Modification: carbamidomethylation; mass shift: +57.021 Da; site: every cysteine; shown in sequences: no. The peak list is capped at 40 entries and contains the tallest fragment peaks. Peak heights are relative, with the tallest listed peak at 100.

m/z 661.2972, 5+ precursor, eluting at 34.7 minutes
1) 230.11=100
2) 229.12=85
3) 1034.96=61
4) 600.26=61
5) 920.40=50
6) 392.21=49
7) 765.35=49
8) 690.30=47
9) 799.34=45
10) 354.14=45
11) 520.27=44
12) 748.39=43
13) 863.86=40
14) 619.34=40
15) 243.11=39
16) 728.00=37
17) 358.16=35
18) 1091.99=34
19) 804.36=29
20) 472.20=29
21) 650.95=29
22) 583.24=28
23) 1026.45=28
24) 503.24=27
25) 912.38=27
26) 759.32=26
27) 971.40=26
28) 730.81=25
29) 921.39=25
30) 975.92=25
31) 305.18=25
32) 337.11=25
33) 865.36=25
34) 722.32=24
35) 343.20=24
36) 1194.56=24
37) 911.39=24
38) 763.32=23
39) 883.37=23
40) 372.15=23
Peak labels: 305.18 y3; 392.21 y4; 520.27 y5; 619.34 y6; 748.39 y7; 1194.56 y12; 730.81 y14^2; 799.34 y15^2; 863.86 y16^2; 920.40 y17^2; 1034.96 y19^2; 690.30 y19^3; 728.00 y20^3; 804.36 y22^3; 229.12 b2; 358.16 b3; 472.20 b4; 600.26 b5; 763.32 b6; 503.24 y5-NH3; 911.39 y17-H2O^2; 975.92 y18-NH3^2; 1026.45 y19-NH3^2; 583.24 b5-NH3; 230.11 internal TQ; 243.11 internal NQ; 343.20 internal TQI; 354.14 internal ENQ-H2O; 372.15 internal ENQ
Proposed peptide: DIENQYETQITQIEHEVSSSGQEVQSSAK with a calcium ion in place of two protons (+37.947 Da) (unlocalised), probability 90%
Protein match: Keratin, type I cytoskeletal 9 (KRT9, P35527); Position in protein: 340-368; Organism: Homo sapiens; Measured neutral mass: 3301.450 Da

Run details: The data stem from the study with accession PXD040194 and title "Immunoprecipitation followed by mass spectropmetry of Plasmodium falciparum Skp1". Biological source: Plasmodium falciparum 3D7. Protein digestion was performed with trypsin. Instrument = Q Exactive HF; fragmentation = HCD.